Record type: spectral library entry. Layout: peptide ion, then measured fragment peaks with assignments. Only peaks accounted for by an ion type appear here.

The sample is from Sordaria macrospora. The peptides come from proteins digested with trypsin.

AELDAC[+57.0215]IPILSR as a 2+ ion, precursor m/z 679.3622
102.055|0.07 imm. E
173.092|0.21 a2
175.119|0.06 y1
201.087|0.42 b2
201.123|0.06 int. LS
229.118|0.12 int. LD
232.075|0.04 int. AC[+57.0215]
262.149|0.06 y2
300.155|0.08 int. LDA
314.170|0.04 b3
347.102|0.03 int. DAC[+57.0215]
375.238|0.09 y3
411.186|0.04 b4-H2O
429.197|0.05 b4
460.188|0.04 int. LDAC[+57.0215]
585.372|1.00 y5
698.456|0.26 y6
858.487|0.51 y7
929.523|0.46 y8
1044.547|0.62 y9
P(correct): 0.99

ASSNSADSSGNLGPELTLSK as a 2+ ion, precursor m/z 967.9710
147.111|0.08 y1
159.077|0.08 b2
202.082|0.09 int. SN
228.097|0.06 b3-H2O
234.145|0.23 y2
271.103|0.05 int. SSN-H2O
289.114|0.07 int. SSN
342.140|0.07 b4-H2O
343.124|0.05 b4-NH3
347.228|0.15 y3
360.150|0.05 b4
429.172|0.07 b5-H2O
447.181|0.06 b5
448.276|0.29 y4
500.204|0.07 b6-H2O
561.359|0.13 y5
633.242|0.06 b7
787.456|0.38 y7
826.458|0.05 y8-H2O
844.477|1.00 y8
957.566|0.29 y9
978.380|0.04 b11
1071.620|0.12 y10
1074.425|0.03 b12-NH3
1091.451|0.09 b12
1128.627|0.44 y11
1197.649|0.03 y12-H2O
1215.655|0.35 y12
1302.689|0.48 y13
1399.688|0.03 y14-H2O
1400.675|0.04 y14-NH3
1417.718|0.53 y14
1488.758|0.28 y15
1575.778|0.17 y16
P(correct): 0.99